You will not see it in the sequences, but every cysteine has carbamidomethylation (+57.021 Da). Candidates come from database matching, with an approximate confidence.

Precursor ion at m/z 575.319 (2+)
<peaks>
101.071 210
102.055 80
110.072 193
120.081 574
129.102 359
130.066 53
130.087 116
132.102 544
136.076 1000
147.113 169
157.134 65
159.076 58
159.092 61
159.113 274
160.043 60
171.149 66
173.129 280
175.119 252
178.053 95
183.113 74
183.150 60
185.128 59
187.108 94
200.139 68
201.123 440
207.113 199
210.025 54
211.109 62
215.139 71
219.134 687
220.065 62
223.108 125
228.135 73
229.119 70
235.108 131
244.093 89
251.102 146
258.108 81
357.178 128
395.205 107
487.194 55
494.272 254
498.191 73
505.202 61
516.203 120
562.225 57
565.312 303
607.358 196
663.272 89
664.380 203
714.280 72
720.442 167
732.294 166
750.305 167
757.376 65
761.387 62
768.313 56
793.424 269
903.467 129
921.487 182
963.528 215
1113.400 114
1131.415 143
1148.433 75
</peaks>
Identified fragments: 175.12 y1 +R, 494.27 y3 +YK(fo), 607.36 y4 +I, 720.44 y5 +L, 963.53 y7 +NE, 187.11 b2 +SV, 159.11 a2, 357.18 NEL internal, 102.06 imm. E, 136.08 imm. Y
First choice: SVNELIYK(fo)R (70%)
Observed mass: 1148.623 Da

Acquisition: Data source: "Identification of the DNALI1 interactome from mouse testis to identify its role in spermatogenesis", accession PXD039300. The origin of the sample is Mus musculus. Recorded for this sample: material: testis; genotype: wild type; treatment: anti-DNALI1 immunoprecipitation; extract: anti-DNALI1 immunoprecipitate; method: Orbitrap Fusion HCD DDA. For digestion, trypsin was used. Peaks come from MaxQuant's processed lists, in which most multiply charged fragments are given as 1+.